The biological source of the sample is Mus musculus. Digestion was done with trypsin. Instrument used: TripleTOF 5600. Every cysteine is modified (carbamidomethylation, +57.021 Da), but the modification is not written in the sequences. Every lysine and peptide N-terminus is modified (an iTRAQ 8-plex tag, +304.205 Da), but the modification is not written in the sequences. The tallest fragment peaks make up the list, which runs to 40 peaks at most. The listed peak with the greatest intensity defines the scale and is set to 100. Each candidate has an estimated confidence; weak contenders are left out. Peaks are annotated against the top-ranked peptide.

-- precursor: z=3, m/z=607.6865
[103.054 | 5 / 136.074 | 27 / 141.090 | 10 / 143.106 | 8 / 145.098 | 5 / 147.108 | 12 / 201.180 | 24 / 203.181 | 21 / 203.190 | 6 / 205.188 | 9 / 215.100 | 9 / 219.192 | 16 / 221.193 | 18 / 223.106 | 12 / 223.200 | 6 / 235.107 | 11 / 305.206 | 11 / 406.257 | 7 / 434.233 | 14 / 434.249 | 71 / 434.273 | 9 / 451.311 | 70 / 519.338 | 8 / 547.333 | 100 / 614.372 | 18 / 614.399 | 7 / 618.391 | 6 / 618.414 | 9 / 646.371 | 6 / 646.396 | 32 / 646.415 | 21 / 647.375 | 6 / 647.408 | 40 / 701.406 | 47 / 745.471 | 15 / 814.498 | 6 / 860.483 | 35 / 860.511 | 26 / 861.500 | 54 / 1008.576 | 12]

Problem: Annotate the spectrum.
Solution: 451.311 y1 +K | 614.372 y2 +Y | 701.406 y3 +S | 814.498 y4 +L | 434.249 b1 +E | 547.333 b2 +L | 646.415 b3 +V | 745.471 b4 +V | 860.511 b5 +D | 406.257 a1 | 519.338 a2 | 618.414 a3 | 215.100 internal VD | 136.074 Imm-Y

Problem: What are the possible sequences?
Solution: ELVVDFLSYK, probability 99%